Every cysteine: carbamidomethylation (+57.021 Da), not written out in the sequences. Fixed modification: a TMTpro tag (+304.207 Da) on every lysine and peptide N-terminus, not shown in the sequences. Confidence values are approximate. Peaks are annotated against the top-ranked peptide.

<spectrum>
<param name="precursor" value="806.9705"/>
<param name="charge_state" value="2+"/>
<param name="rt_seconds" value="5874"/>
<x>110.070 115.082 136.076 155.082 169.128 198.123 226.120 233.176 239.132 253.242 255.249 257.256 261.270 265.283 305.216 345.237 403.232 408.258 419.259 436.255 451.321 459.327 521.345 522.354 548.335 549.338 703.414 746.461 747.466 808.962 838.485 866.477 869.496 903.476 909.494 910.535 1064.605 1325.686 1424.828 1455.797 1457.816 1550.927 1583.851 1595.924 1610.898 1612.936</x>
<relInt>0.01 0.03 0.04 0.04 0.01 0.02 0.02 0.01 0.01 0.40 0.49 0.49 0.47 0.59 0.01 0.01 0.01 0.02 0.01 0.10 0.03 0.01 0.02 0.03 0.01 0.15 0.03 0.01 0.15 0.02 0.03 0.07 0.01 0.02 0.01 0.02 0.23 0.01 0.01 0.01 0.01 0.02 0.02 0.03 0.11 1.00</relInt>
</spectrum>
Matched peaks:
451.32,y1
522.35,y2
747.47,y4
910.54,y5
1064.61,y7
436.26,b1
549.34,b2
703.41,b4
866.48,b5
408.26,a1
521.35,a2
838.49,a5
1612.94,parent
136.08,imm(Y)
305.22,intact tag
Matches:
#1 MIPGYPQAK, 99%
Modifications: only the fixed ones | Molecular formula: C62[13C]14H123N13[15N]4O18S | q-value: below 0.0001

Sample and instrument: The biological source of the sample is Cricetulus griseus. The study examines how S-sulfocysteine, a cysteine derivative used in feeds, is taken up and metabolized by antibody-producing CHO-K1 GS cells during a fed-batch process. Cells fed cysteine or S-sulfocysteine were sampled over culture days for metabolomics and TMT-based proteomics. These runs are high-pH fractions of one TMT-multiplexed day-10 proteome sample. Recorded for this sample: run type: fraction series; strain: CHO-K1 GS; material: cells; extract: tryptic peptides, high pH reversed-phase fraction; fraction: fraction 4. The enzyme used for digestion was trypsin. Recorded on timsTOF Pro.